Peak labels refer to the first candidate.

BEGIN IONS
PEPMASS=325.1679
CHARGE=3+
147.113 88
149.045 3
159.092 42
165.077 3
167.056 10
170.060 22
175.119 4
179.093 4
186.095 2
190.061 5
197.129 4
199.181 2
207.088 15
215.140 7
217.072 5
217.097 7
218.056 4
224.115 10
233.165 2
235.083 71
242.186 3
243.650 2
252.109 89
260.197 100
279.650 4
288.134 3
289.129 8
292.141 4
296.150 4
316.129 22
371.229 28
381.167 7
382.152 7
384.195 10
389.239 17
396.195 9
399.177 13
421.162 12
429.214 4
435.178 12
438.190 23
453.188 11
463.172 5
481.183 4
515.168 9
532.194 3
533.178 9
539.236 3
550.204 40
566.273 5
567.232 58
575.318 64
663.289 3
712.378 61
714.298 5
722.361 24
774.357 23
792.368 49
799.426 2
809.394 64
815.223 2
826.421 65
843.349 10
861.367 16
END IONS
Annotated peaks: y1 147.113; y2 260.197; y3 389.239; y4 575.318; y5 712.378; y6 826.421; b3 399.177; b5 714.298; y2-H2O 242.186; y3-H2O 371.229; y4-NH3++ 279.650; y6-NH3 809.394; b3-H2O 381.167; b3-NH3 382.152; NH-CO internal 224.115; NH internal 252.109; WE-CO internal 288.134; WE internal 316.129; WEL internal 429.214; HWE-H2O internal 435.178; NHW internal 438.190; HWE internal 453.188; HWEL internal 566.273; NHWE internal 567.232; immonium W 159.092
Match: FNHWELK, 99%
Elemental formula: C47H64N12O11 | Calculated monoisotopic mass: 972.4818 Da | Matched intensity: 66% | Bonds covered: 6 of 6 | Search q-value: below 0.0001 | Source protein: Bifunctional glutamate/proline--tRNA ligase (Eprs1, Q8CGC7) | Protein positions: 1355-1361 | Measured neutral mass: 972.482 Da

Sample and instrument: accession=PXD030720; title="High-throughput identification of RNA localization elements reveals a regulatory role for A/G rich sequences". The sample is from Mus musculus. Recorded for this sample: material: RNA pull-down eluate from differentiated neuronal cell lysate; extract: desthiobiotinylated RNA affinity purification. The digestion used trypsin. Measurements were performed with Q Exactive HF as the instrument. Fragment m/z values are singly charged equivalents where a charge could be assigned, and as recorded otherwise.